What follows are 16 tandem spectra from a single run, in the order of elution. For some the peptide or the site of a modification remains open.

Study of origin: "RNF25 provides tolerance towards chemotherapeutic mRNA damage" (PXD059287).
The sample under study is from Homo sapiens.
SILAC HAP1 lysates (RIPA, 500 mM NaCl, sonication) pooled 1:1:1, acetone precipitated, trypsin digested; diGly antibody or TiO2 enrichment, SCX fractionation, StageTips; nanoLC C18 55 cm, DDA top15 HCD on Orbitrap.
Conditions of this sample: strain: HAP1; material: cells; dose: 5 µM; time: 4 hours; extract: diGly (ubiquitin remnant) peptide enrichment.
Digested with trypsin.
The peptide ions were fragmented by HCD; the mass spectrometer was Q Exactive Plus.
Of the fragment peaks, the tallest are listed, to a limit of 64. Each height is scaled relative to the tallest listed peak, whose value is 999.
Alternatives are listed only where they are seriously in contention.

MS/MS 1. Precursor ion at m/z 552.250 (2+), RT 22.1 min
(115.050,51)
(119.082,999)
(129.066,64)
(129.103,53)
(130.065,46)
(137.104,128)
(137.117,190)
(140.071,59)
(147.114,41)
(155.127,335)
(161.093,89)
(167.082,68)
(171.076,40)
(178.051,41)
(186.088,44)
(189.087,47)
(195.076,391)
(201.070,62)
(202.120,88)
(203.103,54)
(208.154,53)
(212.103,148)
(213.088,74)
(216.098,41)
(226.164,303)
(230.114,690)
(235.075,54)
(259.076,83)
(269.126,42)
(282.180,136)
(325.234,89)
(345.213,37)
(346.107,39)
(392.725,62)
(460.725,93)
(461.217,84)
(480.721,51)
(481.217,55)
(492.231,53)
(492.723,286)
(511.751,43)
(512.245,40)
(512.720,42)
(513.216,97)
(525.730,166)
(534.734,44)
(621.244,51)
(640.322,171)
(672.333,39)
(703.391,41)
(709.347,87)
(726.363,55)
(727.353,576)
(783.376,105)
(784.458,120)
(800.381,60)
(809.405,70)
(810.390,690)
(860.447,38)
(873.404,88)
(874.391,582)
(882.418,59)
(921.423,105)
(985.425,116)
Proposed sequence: TQM[+15.9949]SSC[+125.0477]VAK[+8.0142] [0.90]
Peak annotations: 137.117 y1-H2O+; 155.127 y1+; 202.120 a2+; 208.154 y2-H2O+; 212.103 b2-H2O+; 213.088 b2-NH3+; 226.164 y2+; 230.114 b2+; 235.075 int. M[+15.9949]S; 325.234 y3+; 492.723 y8-H2O++; 640.322 y5+; 709.347 y6-H2O+; 727.353 y6+; 810.390 y7-CH4SO+; 874.391 y7+; 985.425 y8-NH3+

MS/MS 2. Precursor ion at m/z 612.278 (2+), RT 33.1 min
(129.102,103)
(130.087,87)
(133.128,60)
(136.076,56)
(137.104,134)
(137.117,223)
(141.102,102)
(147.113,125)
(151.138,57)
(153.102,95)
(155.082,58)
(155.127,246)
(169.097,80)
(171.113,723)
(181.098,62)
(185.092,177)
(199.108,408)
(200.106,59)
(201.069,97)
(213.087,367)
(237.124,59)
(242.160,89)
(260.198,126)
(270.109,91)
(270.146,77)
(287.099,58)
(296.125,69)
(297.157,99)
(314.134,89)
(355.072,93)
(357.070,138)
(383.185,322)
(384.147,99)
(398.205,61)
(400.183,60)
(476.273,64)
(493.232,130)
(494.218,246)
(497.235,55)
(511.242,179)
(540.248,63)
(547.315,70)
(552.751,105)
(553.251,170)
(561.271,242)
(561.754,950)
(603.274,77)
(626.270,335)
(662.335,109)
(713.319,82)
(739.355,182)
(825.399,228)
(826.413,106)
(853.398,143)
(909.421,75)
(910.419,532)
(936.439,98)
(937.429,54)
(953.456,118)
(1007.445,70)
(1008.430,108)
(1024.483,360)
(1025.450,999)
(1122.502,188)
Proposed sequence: TPDGNLDQC[+125.0477]K[+8.0142] [0.90]
Peak annotations: 137.117 y1-H2O+; 155.127 y1+; 171.113 a2+; 181.098 b2-H2O+; 185.092 int. PD-CO; 199.108 b2+; 213.087 int. PD; 270.109 int. PDG; 287.099 int. DGN; 296.125 b3-H2O+; 314.134 b3+; 383.185 y2+; 400.183 int. DGNL; 493.232 y3-H2O+; 494.218 y3-NH3+; 497.235 int. PDGNL; 511.242 y3+; 552.751 y9-H2O++; 561.754 y9++; 603.274 prec-H2O++; 626.270 y4+; 713.319 b7+; 739.355 y5+; 853.398 y6+; 910.419 y7+; 1007.445 y8-H2O+; 1008.430 y8-NH3+; 1025.450 y8+; 1122.502 y9+

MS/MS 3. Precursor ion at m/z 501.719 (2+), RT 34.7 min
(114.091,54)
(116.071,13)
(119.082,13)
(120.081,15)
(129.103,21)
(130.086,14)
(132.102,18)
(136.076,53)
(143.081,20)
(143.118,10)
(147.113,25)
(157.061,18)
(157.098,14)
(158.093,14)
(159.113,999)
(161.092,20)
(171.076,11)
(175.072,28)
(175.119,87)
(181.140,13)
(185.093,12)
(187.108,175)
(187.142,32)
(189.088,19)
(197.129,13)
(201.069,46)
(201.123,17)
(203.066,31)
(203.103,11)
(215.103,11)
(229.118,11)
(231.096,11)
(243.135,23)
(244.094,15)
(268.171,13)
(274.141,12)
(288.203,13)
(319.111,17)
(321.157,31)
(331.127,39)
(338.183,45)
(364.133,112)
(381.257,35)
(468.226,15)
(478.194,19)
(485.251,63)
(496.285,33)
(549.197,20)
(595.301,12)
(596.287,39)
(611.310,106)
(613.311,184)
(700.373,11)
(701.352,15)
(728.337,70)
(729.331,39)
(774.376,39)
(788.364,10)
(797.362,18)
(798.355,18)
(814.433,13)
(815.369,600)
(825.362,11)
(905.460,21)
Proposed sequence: C[+125.0477]YDDLSR[+6.0201] [0.90]
Peak annotations: 136.076 imm Y; 181.140 y1+; 201.069 a1+; 268.171 y2+; 364.133 a2+; 381.257 y3+; 496.285 y4+; 611.310 y5+; 774.376 y6+

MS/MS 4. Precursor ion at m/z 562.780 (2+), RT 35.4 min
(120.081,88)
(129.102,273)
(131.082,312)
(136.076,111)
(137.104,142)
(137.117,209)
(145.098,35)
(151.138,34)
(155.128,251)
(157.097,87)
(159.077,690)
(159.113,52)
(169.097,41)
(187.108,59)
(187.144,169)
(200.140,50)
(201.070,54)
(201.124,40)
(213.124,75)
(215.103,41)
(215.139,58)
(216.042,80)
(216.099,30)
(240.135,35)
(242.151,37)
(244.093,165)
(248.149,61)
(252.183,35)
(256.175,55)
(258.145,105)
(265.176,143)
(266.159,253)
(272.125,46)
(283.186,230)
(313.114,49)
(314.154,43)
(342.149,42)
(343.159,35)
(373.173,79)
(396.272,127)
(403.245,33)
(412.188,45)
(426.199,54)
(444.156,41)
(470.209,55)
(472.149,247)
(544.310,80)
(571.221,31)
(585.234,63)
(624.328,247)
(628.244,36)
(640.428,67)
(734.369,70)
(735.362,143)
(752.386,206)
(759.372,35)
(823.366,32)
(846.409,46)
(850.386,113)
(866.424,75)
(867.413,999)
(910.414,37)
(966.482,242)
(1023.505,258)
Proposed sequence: TGVDQC[+125.0477]IQK[+8.0142] [0.90]
Peak annotations: 129.102 int. GV-CO; 131.082 a2+; 137.117 y1-H2O+; 155.128 y1+; 157.097 int. GV; 159.077 b2+; 187.108 int. VD-CO; 215.103 int. VD; 216.099 int. DQ-CO; 240.135 b3-H2O+; 242.151 int. IQ; 244.093 int. DQ; 258.145 b3+; 265.176 y2-H2O+; 266.159 y2-NH3+; 272.125 int. GVD; 283.186 y2+; 314.154 int. C[+125.0477]I-CO; 342.149 int. C[+125.0477]I; 343.159 int. VDQ; 373.173 b4+; 396.272 y3+; 470.209 int. QC[+125.0477]I; 472.149 int. DQC[+125.0477]; 571.221 int. VDQC[+125.0477]; 585.234 int. DQC[+125.0477]I; 624.328 y4+; 735.362 y5-NH3+; 752.386 y5+; 850.386 y6-NH3+; 867.413 y6+; 966.482 y7+; 1023.505 y8+

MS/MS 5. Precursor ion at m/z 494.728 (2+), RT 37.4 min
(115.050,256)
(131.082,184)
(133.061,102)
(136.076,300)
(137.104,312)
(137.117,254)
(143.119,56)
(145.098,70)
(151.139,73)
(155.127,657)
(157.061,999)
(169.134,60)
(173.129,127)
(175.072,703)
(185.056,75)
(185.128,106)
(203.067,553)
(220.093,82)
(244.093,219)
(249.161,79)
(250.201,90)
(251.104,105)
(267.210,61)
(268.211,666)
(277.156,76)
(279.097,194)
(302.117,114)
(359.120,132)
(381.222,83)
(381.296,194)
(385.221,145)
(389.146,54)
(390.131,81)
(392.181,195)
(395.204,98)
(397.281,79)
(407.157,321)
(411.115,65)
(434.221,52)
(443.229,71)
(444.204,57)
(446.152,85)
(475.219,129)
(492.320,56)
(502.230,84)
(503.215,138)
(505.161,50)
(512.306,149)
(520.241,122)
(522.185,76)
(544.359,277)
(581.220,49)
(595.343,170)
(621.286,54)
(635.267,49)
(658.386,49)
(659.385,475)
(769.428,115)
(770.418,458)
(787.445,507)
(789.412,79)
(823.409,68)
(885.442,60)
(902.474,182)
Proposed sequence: TC[+125.0477]M[+15.9949]DVLR[+10.0083] [0.60]; or something unlisted [0.40]
Peak annotations: 185.128 y1+; 302.117 a2+; 397.281 y3+; 444.204 y6++; 512.306 y4+; 595.343 y5-CH4SO+

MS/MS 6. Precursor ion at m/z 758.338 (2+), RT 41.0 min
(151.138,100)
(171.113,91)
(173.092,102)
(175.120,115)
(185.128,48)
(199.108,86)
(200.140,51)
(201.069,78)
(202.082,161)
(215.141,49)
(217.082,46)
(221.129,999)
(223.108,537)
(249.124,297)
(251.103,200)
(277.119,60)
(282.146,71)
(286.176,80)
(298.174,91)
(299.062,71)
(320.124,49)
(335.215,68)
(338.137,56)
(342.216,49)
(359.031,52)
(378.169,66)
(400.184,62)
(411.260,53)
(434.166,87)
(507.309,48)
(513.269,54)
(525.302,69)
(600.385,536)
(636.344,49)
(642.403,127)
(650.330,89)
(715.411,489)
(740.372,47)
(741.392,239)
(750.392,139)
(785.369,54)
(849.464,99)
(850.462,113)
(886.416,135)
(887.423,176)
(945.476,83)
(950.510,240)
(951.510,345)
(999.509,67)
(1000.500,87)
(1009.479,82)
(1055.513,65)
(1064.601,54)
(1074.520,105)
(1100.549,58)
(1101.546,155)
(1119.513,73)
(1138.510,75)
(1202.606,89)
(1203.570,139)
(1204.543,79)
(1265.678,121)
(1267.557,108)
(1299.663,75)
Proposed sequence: TFEEC[+125.0477]QQNLM[+15.9949]K[+4.0251] [0.75]; or something unlisted [0.25]
Peak annotations: 151.138 y1+; 221.129 a2+; 249.124 b2+; 298.174 y2+; 378.169 b3+; 411.260 y3+; 525.302 y4+; 636.344 y5-NH3+; 945.476 y7-CH4SO+; 1009.479 y7+; 1074.520 y8-CH4SO+; 1138.510 y8+; 1203.570 y9-CH4SO+; 1267.557 y9+

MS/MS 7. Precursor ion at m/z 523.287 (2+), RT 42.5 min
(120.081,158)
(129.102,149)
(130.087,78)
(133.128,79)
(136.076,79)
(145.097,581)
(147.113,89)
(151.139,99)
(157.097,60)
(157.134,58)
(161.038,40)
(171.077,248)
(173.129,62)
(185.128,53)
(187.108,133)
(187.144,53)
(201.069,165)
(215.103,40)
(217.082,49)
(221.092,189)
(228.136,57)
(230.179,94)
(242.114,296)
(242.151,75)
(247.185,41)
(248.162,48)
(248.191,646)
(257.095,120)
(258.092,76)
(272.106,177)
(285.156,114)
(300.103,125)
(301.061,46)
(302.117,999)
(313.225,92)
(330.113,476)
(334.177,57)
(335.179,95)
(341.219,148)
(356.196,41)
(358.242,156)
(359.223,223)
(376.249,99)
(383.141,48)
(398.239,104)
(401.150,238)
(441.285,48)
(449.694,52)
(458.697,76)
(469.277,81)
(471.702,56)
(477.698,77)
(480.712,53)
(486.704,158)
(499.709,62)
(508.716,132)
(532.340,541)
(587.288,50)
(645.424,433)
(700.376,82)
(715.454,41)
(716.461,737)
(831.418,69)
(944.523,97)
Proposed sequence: TC[+125.0477]ALGVQPK[+4.0251] [0.90]
Peak annotations: 129.102 int. GV-CO; 133.128 y1-H2O+; 151.139 y1+; 157.097 int. GV; 157.134 int. AL-CO; 185.128 int. AL; 228.136 int. VQ; 230.179 y2-H2O+; 242.151 int. ALG; 248.191 y2+; 272.106 int. C[+125.0477]A-CO; 285.156 int. GVQ; 300.103 int. C[+125.0477]A; 302.117 a2+; 330.113 b2+; 341.219 int. ALGV; 358.242 y3-H2O+; 359.223 y3-NH3+; 376.249 y3+; 383.141 b3-H2O+; 398.239 int. LGVQ; 401.150 b3+; 532.340 y5+; 645.424 y6+; 716.461 y7+; 944.523 y8+

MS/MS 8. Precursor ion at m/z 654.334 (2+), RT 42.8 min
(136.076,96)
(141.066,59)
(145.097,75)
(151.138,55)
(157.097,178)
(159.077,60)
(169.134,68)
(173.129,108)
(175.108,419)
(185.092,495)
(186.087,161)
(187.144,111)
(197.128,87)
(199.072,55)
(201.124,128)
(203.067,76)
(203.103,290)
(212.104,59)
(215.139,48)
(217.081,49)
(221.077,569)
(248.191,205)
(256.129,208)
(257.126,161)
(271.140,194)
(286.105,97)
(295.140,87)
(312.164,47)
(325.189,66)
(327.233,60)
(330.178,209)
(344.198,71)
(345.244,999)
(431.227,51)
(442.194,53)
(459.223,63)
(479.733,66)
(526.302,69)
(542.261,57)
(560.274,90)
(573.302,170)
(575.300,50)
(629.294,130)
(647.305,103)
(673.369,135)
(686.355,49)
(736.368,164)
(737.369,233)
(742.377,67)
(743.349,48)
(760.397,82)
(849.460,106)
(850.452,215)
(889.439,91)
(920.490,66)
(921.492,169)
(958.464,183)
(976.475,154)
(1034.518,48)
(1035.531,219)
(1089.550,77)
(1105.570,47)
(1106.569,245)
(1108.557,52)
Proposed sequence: TTANAIYC[+125.0477]PPK[+4.0251] [0.90]
Peak annotations: 136.076 imm Y; 151.138 y1+; 175.108 a2+; 185.092 b2-H2O+; 203.103 b2+; 248.191 y2+; 256.129 b3-H2O+; 257.126 int. ANA; 327.233 y3-H2O+; 345.244 y3+; 431.227 a5+; 442.194 b5-NH3+; 459.223 b5+; 573.302 y4+; 736.368 y5+; 849.460 y6+; 920.490 y7+; 1034.518 y8+; 1105.570 y9+

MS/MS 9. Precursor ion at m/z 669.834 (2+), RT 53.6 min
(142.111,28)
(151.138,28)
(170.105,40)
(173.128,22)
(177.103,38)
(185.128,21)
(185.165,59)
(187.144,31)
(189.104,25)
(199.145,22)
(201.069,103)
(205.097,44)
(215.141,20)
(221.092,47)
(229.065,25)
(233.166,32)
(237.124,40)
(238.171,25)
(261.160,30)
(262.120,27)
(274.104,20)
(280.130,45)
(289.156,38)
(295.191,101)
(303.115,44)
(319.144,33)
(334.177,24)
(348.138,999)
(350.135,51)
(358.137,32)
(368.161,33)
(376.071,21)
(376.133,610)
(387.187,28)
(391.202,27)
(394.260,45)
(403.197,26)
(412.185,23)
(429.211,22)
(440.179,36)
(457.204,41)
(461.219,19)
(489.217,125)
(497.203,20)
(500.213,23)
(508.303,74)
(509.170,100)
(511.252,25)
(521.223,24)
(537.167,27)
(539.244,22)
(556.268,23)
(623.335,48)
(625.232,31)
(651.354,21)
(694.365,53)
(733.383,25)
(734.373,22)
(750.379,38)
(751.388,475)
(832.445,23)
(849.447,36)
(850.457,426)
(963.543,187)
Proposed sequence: C[+125.0477]FIVGADNVGSK[+4.0251] [0.90]
Peak annotations: 151.138 y1+; 201.069 a1+; 233.166 int. FI-CO; 238.171 y2+; 261.160 int. FI; 295.191 y3+; 348.138 a2+; 358.137 int. GADN; 376.133 b2+; 394.260 y4+; 461.219 a3+; 489.217 b3+; 508.303 y5+; 623.335 y6+; 694.365 y7+; 733.383 y8-H2O+; 751.388 y8+; 832.445 y9-H2O+; 850.457 y9+; 963.543 y10+

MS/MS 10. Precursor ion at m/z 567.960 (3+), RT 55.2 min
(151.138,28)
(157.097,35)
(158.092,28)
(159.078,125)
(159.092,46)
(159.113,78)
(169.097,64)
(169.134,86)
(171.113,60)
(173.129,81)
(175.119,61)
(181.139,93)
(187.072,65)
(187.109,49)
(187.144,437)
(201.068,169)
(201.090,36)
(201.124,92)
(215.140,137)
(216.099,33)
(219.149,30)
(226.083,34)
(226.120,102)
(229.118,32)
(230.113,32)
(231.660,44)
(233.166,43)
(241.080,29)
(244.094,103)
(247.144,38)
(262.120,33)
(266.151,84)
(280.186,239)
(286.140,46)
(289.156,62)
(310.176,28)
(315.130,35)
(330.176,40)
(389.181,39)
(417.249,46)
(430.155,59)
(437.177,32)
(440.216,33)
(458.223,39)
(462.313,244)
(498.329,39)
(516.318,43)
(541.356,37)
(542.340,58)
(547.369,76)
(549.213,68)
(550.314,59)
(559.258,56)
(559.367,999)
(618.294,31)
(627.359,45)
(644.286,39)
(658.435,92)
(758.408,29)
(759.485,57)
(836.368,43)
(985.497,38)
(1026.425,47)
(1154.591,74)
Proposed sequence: TLNEADC[+125.0477]ATVPPAIR[+6.0201] [0.90]
Peak annotations: 159.078 int. AD-CO; 169.097 int. PA; 173.129 int. TV-CO; 181.139 y1+; 187.072 int. AD; 187.144 a2+; 201.124 int. TV; 215.140 b2+; 216.099 int. NE-CO; 226.083 int. NE-H2O; 231.660 y4++; 244.094 int. NE; 266.151 int. PPA; 280.186 y5++; 315.130 int. NEA; 430.155 int. NEAD; 440.216 b4-H2O+; 458.223 b4+; 462.313 y4+; 542.340 y5-NH3+; 559.367 y5+; 644.286 b6+; 658.435 y6+; 759.485 y7+; 1026.425 b9-H2O+

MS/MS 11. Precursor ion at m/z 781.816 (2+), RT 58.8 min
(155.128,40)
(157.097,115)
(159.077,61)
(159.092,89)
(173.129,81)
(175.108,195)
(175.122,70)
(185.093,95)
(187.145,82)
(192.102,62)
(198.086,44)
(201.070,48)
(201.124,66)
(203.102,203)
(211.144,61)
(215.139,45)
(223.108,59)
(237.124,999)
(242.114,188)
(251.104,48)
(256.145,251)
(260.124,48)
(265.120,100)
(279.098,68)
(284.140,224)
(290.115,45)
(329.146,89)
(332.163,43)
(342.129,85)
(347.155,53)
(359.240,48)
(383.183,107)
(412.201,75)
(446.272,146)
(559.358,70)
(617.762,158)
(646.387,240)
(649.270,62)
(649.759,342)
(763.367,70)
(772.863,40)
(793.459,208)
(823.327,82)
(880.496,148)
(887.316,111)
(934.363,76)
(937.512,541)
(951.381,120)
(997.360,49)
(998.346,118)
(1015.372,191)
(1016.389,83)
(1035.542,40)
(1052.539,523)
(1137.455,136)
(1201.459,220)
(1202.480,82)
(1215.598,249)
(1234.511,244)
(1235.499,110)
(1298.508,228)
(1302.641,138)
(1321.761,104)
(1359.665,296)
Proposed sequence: TYPWQC[+125.0477]M[+15.9949]EC[+125.0477]K[+8.0142] [0.85]; or something unlisted [0.15]
Peak annotations: 155.128 y1+; 159.092 imm W; 237.124 a2+; 265.120 b2+; 383.183 y2+; 412.201 int. PWQ; 617.762 y8-CH4SO++; 649.759 y8++; 887.316 y5+; 951.381 y6-CH4SO+; 997.360 y6-H2O+; 998.346 y6-NH3+; 1015.372 y6+; 1137.455 y7-CH4SO+; 1201.459 y7+; 1234.511 y8-CH4SO+; 1298.508 y8+

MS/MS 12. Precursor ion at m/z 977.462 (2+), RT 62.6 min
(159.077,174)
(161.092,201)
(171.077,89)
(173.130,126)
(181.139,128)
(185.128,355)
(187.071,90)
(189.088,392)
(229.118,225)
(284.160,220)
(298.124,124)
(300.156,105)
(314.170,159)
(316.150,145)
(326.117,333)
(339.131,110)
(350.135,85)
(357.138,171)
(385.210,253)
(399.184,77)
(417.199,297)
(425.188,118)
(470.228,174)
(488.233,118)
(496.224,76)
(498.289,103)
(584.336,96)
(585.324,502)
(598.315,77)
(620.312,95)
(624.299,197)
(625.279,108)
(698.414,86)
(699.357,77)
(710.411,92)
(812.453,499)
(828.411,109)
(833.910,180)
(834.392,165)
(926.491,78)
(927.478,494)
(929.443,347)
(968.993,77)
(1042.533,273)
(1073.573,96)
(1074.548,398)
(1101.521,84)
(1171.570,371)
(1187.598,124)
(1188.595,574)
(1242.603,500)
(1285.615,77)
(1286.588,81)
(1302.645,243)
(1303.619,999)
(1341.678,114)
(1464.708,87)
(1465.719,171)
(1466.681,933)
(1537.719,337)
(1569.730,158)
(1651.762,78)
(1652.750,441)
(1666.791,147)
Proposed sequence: TGEPC[+125.0477]VAELTEENFQR[+6.0201] [0.90]
Peak annotations: 159.077 b2+; 181.139 y1+; 699.357 y5+; 833.910 y13++; 929.443 y7+; 1042.533 y8+; 1171.570 y9+; 1242.603 y10+; 1341.678 y11+; 1569.730 y12+; 1666.791 y13+

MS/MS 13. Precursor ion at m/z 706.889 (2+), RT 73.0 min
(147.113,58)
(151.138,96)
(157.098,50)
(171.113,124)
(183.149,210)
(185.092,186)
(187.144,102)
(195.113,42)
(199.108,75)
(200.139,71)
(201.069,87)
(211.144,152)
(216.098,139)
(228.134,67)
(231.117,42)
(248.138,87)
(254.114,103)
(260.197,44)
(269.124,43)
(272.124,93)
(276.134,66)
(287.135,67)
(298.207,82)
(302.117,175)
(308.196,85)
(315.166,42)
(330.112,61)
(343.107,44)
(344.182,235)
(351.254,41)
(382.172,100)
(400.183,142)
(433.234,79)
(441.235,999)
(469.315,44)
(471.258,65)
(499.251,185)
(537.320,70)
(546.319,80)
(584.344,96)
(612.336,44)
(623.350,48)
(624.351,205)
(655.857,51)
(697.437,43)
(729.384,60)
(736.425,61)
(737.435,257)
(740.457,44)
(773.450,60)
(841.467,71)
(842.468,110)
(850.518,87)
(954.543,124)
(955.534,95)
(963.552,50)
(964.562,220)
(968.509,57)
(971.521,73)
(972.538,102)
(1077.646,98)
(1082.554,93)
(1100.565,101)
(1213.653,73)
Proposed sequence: TPLEELC[+125.0477]LQIK as its M+1 isotope [0.85]; or something unlisted [0.15]
Peak annotations: 147.113 y1+; 171.113 a2+; 199.108 b2+; 260.197 y2+; 441.235 b4+; 655.857 y10++; 971.521 y7+; 1082.554 y8-H2O+; 1100.565 y8+; 1213.653 y9+

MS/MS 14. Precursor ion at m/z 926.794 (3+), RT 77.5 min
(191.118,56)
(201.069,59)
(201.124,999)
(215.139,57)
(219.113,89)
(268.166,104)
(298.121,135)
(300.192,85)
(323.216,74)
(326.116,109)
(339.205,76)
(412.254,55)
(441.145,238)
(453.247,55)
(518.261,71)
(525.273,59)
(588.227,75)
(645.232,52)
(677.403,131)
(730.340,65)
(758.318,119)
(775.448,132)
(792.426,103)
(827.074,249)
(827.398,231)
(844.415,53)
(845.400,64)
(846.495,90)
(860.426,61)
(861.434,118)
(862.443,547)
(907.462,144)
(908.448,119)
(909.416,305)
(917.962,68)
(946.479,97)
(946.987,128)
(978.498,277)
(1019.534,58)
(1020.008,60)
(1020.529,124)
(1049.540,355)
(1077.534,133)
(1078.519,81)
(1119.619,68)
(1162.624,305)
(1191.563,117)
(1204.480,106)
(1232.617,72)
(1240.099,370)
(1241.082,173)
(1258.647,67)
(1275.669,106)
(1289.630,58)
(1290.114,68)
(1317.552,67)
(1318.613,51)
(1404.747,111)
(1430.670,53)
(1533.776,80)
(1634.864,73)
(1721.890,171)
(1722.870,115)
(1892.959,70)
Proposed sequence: TVVPC[+125.0477]DFGLSTEEILAADDK[+8.0142]ELNR[+10.0083] [0.90]
Peak annotations: 201.124 b2+; 298.121 int. PC[+125.0477]-CO; 300.192 b3+; 326.116 int. PC[+125.0477]; 339.205 y5++; 412.254 y3+; 441.145 int. PC[+125.0477]D; 525.273 y9++; 645.232 int. PC[+125.0477]DFG; 677.403 y5+; 758.318 int. PC[+125.0477]DFGL; 792.426 y6+; 861.434 y15++; 907.462 y7+; 917.962 y16++; 946.479 y17++; 946.987 y17++ M+1; 978.498 y8+; 1020.008 y18++; 1049.540 y9+; 1077.534 y19++; 1162.624 y10+; 1191.563 y20++; 1240.099 y21++; 1289.630 y22++; 1404.747 y12+; 1533.776 y13+; 1634.864 y14+; 1721.890 y15+

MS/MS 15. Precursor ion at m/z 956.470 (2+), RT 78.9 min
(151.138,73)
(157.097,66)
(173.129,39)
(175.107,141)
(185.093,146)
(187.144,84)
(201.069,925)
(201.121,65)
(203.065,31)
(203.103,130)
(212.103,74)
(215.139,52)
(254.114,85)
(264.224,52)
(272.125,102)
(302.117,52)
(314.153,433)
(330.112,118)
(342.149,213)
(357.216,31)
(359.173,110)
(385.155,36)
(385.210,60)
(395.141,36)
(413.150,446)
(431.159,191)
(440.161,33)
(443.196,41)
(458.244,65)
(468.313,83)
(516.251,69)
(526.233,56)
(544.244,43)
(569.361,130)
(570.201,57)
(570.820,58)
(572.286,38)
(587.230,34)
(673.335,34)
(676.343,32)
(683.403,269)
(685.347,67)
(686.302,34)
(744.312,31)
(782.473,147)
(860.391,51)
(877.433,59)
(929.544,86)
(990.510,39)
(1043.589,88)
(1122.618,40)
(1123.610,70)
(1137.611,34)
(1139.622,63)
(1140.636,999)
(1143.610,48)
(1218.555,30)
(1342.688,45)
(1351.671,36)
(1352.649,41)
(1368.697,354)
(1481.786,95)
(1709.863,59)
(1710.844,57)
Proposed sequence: TTC[+125.0477]LC[+125.0477]PNFVNTGFIK[+4.0251] [0.90]
Peak annotations: 151.138 y1+; 175.107 a2+; 185.093 b2-H2O+; 203.103 b2+; 212.103 int. PN; 264.224 y2+; 302.117 int. TC[+125.0477]-CO; 314.153 int. C[+125.0477]L-CO; 330.112 int. TC[+125.0477]; 342.149 int. C[+125.0477]L; 359.173 int. PNF; 413.150 b3-H2O+; 431.159 b3+; 440.161 int. C[+125.0477]PN; 443.196 int. TC[+125.0477]L; 458.244 int. PNFV; 468.313 y4+; 516.251 a4+; 526.233 b4-H2O+; 544.244 b4+; 569.361 y5+; 570.820 y10++; 572.286 int. PNFVN; 587.230 int. C[+125.0477]PNF; 673.335 int. PNFVNT; 676.343 y11-NH3++; 683.403 y6+; 782.473 y7+; 929.544 y8+; 1043.589 y9+; 1122.618 y10-H2O+; 1123.610 y10-NH3+; 1140.636 y10+; 1351.671 y11-NH3+; 1368.697 y11+; 1481.786 y12+

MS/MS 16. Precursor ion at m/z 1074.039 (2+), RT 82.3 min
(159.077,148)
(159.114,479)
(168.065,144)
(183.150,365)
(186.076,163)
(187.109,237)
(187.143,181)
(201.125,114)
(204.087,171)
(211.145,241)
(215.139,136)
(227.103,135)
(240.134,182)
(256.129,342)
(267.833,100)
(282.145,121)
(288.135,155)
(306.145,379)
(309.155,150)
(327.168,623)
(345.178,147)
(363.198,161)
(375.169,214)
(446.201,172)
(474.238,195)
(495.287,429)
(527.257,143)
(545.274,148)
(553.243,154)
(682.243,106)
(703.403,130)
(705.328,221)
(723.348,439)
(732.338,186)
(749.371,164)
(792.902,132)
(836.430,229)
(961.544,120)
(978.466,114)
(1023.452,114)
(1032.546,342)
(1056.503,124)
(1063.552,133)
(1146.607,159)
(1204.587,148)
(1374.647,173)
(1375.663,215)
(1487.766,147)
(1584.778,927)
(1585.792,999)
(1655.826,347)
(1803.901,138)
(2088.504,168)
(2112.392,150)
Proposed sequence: SVSAFAPIC[+125.0477]NPVLC[+125.0477]PWGK[+8.0142] [0.90]
Peak annotations: 159.077 int. SA; 159.114 a2+; 183.150 int. PI-CO; 187.109 b2+; 211.145 int. PI; 256.129 b3-H2O+; 288.135 int. SAF-H2O; 306.145 int. SAF; 327.168 b4-H2O+; 345.178 b4+; 474.238 b5-H2O+; 495.287 y4+; 545.274 b6-H2O+; 553.243 int. PIC[+125.0477]N; 723.348 y5+; 749.371 int. PIC[+125.0477]NPV; 792.902 y12++; 836.430 y6+; 1032.546 y8+; 1146.607 y9+; 1374.647 y10+; 1584.778 y12+; 1585.792 y12+ M+1; 1655.826 y13+